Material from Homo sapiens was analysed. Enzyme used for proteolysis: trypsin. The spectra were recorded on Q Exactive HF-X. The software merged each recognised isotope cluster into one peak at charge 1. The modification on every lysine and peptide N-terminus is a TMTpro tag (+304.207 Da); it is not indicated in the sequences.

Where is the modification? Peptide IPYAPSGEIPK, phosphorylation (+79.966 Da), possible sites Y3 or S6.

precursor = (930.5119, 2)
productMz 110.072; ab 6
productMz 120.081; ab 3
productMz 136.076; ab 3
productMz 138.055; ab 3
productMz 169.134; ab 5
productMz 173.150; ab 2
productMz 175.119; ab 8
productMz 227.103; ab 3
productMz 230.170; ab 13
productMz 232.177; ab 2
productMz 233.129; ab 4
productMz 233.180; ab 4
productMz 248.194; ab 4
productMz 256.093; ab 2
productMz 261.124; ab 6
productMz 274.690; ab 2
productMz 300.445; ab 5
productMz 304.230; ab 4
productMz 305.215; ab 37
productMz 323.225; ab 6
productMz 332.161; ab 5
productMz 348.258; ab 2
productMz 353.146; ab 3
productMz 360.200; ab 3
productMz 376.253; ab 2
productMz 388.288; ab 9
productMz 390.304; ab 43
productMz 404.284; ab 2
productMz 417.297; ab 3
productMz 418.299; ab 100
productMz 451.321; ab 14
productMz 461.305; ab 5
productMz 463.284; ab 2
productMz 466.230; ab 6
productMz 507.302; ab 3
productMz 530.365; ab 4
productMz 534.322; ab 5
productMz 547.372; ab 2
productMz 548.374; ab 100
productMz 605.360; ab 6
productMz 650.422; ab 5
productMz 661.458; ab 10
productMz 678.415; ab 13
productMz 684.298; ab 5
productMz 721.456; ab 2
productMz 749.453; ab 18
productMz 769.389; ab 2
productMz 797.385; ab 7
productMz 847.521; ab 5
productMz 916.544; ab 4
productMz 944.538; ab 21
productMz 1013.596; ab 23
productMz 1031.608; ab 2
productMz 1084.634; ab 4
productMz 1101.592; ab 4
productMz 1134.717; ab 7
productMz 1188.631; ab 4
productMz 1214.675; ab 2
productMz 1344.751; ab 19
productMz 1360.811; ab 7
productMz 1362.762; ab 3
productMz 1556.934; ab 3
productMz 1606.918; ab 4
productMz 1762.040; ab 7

The position is S6, as in IPYAPS(ph)GEIPK. Fits S6, not Y3: b3 at 678.415 and b4 at 749.453.

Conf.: near certain
Marked peaks: 136.076 = imm(Y); 233.129 = internal PY-CO; 261.124 = internal PY; 305.215 = tag ion; 332.161 = internal PYA; 390.304 = a1; 418.299 = b1; 451.321 = y1; 507.302 = y7-H3PO4 2+; 530.365 = y2-H2O; 548.374 = y2; 650.422 = a3; 661.458 = y3; 678.415 = b3; 721.456 = a4; 749.453 = b4; 847.521 = y5; 916.544 = y6-H3PO4; 1013.596 = y7-H3PO4; 1084.634 = y8-H3PO4; 1101.592 = b8-H3PO4; 1214.675 = b9-H3PO4; 1344.751 = y10-H3PO4